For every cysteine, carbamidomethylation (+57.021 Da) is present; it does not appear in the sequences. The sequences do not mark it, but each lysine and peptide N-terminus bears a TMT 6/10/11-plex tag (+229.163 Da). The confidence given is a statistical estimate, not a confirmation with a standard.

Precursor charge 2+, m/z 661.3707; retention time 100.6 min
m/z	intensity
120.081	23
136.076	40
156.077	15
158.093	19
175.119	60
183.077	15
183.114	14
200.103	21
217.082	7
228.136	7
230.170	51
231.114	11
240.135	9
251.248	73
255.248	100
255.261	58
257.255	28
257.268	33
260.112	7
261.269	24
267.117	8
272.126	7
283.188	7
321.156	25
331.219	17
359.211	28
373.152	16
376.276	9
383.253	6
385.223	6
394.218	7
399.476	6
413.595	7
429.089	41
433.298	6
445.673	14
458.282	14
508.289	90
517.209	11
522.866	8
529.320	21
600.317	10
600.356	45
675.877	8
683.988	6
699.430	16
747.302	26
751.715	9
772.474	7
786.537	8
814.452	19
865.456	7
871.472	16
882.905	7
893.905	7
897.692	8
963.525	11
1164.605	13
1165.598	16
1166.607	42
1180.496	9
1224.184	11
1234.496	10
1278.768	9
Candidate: EVAAVDGLYR
ID confidence: confident, 99%
Calculated mass: 1320.7241 Da; Error: +2.1 ppm; Explained intensity: 37%; Cleavages seen: 8 of 9; Measured neutral mass: 1320.727 Da; Stretches of unproven order: L8-Y9
Fragment annotation:
120.081	23	n/a
136.076	40	immonium Y
156.077	15	n/a
158.093	19	y1-NH3
175.119	60	y1
183.077	15	n/a
183.114	14	n/a
200.103	21	n/a
217.082	7	n/a
228.136	7	n/a
230.170	51	intact tag
231.114	11	n/a
240.135	9	n/a
251.248	73	n/a
255.248	100	n/a
255.261	58	n/a
257.255	28	n/a
257.268	33	n/a
260.112	7	n/a
261.269	24	n/a
267.117	8	n/a
272.126	7	int VDG
283.188	7	n/a
321.156	25	y2-NH3
331.219	17	a1
359.211	28	b1
373.152	16	n/a
376.276	9	n/a
383.253	6	n/a
385.223	6	n/a
394.218	7	n/a
399.476	6	n/a
413.595	7	n/a
429.089	41	n/a
433.298	6	n/a
445.673	14	n/a
458.282	14	b2
508.289	90	y4
517.209	11	n/a
522.866	8	n/a
529.320	21	b3
600.317	10	n/a
600.356	45	b4
675.877	8	n/a
683.988	6	n/a
699.430	16	b5
747.302	26	n/a
751.715	9	n/a
772.474	7	n/a
786.537	8	n/a
814.452	19	b6
865.456	7	n/a
871.472	16	b7
882.905	7	n/a
893.905	7	n/a
897.692	8	n/a
963.525	11	y9
1164.605	13	n/a
1165.598	16	n/a
1166.607	42	n/a
1180.496	9	n/a
1224.184	11	n/a
1234.496	10	n/a
1278.768	9	n/a

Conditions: Source organism: Cyprinodon variegatus. Recorded for this sample: run type: fraction series; material: liver; sex: male; TMT mix: 5 ethinyl estradiol 100 ng/L pools and 5 solvent control (DMSO) pools; time: 7 days exposure. Digestion of the proteins employed trypsin. Run on LTQ Orbitrap Elite.